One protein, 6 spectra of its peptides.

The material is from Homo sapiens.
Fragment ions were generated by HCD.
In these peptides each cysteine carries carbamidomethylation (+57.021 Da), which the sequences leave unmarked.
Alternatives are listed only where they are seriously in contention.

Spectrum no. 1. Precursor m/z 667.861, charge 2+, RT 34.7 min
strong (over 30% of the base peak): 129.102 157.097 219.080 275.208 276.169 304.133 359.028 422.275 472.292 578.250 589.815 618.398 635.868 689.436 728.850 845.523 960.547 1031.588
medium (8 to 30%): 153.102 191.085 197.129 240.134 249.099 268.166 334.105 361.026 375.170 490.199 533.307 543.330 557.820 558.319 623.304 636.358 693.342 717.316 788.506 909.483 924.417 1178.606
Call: GVM[+15.9949]ADGVAPVFKK
Confidence: near certain
Peak annotations: {"y2": 275.208, "y3": 422.275, "y5": 618.398, "y6": 689.436, "y7": 788.506, "y8": 845.523, "y9": 960.547, "y10": 1031.588, "y11++": 589.815, "b2": 157.097, "b3": 304.133, "b4": 375.170, "b5": 490.199, "b8": 717.316, "y11-CH4SO++": 557.820, "b3-CH4SO": 240.134, "a2": 129.102, "int. M[+15.9949]A-CO": 191.085, "int. PV": 197.129, "int. M[+15.9949]A": 219.080, "int. VAP": 268.166, "int. FK": 276.169, "int. M[+15.9949]AD": 334.105, "int. PVFK": 472.292, "y11-CH4SO++ isotope": 558.319}

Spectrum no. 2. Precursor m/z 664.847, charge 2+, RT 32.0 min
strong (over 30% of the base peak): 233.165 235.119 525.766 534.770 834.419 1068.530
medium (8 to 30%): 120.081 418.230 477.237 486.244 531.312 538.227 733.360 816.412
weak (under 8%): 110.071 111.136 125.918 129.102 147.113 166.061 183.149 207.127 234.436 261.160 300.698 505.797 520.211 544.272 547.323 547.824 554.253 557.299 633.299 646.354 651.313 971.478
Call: FIPHTSDLPSSK
Confidence: near certain
Peak annotations: {"y1": 147.113, "y4": 418.230, "y5": 531.312, "y8": 834.419, "y9": 971.478, "y9++": 486.244, "y10": 1068.530, "y10++": 534.770, "b2": 261.160, "y1-H2O": 129.102, "y8-H2O": 816.412, "y9-H2O++": 477.237, "y10-H2O++": 525.766, "a2": 233.165, "int. PH": 235.119, "int. PHTSD": 538.227, "int. PHTSDL": 651.313, "H immonium": 110.071, "F immonium": 120.081}

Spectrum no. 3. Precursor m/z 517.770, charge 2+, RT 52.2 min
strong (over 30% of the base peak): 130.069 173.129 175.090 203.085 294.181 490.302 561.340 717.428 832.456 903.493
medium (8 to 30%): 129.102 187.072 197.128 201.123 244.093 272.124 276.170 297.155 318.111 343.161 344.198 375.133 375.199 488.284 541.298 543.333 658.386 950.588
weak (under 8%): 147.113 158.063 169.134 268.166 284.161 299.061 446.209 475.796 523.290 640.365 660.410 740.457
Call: MADGVAPVFK
Confidence: near certain
Peak annotations: {"y1": 147.113, "y2": 294.181, "y4": 490.302, "y5": 561.340, "y6": 660.410, "y7": 717.428, "y8": 832.456, "y9": 903.493, "b2": 203.085, "b3": 318.111, "b4": 375.133, "y1-H2O": 129.102, "y2-H2O": 276.170, "a2": 175.090, "int. PV-CO": 169.134, "int. AD": 187.072, "int. PV": 197.128, "int. ADG": 244.093, "int. VAP": 268.166, "int. DGV": 272.124, "int. ADGV": 343.161, "int. PVF": 344.198}

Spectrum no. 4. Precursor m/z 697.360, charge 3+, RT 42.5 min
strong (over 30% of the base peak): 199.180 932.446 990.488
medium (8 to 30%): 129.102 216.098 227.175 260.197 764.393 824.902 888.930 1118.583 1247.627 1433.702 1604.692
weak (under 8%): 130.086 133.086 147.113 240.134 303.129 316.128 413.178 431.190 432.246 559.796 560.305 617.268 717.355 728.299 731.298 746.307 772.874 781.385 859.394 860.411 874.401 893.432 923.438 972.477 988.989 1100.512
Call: LISGASQWEKPEGFQGDLK
Confidence: near certain
Peak annotations: {"y1": 147.113, "y2": 260.197, "y4": 432.246, "y5": 560.305, "y7": 764.393, "y8": 893.432, "y9": 990.488, "y10": 1118.583, "y10++": 559.796, "y11": 1247.627, "y12": 1433.702, "y12++": 717.355, "y13++": 781.385, "y14++": 824.902, "y16++": 888.930, "y17++": 932.446, "y18++": 988.989, "b2": 227.175, "b9": 972.477, "y1-H2O": 129.102, "y1-NH3": 130.086, "y13-NH3++": 772.874, "y17-H2O++": 923.438, "a2": 199.180, "int. SQ": 216.098, "int. SGAS": 303.129, "int. WE": 316.128, "int. PEGF": 431.190}

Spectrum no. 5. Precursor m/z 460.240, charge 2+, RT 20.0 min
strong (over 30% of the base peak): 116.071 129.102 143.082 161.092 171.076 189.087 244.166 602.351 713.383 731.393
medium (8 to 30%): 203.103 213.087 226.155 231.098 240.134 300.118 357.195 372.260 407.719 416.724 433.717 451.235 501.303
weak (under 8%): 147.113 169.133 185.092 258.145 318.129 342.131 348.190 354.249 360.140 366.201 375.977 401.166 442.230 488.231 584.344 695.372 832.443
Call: STETEKPK
Confidence: near certain
Peak annotations: {"y1": 147.113, "y2": 244.166, "y3": 372.260, "y4": 501.303, "y5": 602.351, "y6": 731.393, "y6++": 366.201, "y7": 832.443, "y7++": 416.724, "b2": 189.087, "b3": 318.129, "y1-H2O": 129.102, "y2-H2O": 226.155, "y3-H2O": 354.249, "y5-H2O": 584.344, "y6-H2O": 713.383, "y6-H2O++": 357.195, "y7-H2O++": 407.719, "b2-H2O": 171.076, "b3-H2O": 300.118, "b4-H2O": 401.166, "a2": 161.092, "p-H2O++": 451.235, "int. TE-CO": 203.103, "int. TE-H2O": 213.087, "int. TE": 231.098, "int. EK-H2O": 240.134, "int. EK": 258.145, "int. ETE-H2O": 342.131, "int. ETE": 360.140, "int. ETEK": 488.231}

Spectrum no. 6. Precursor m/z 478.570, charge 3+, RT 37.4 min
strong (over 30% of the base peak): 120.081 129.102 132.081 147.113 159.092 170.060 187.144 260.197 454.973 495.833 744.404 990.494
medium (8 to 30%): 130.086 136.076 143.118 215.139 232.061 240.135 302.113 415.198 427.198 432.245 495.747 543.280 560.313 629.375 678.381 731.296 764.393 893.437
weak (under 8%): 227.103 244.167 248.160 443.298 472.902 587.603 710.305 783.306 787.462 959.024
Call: WEKPEGFQGDLK
Confidence: very likely
Peak annotations: {"y1": 147.113, "y2": 260.197, "y4": 432.245, "y7": 764.393, "y8": 893.437, "y9": 990.494, "y9++": 495.747, "y1-H2O": 129.102, "y1-NH3": 130.086, "y5-NH3": 543.280, "b3-NH3": 427.198, "p-NH3+++": 472.902, "F immonium": 120.081, "W immonium": 159.092}

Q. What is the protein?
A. WW domain-binding protein 4 (WBP4, O75554).

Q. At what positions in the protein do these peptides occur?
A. LISGASQWEKPEGFQGDLK (143-161), WEKPEGFQGDLK (150-161), FIPHTSDLPSSK (197-208), STETEKPK (241-248), GVMADGVAPVFKK (346-358), MADGVAPVFK (348-357).

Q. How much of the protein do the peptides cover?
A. They cover 52 of 376 residues (14%).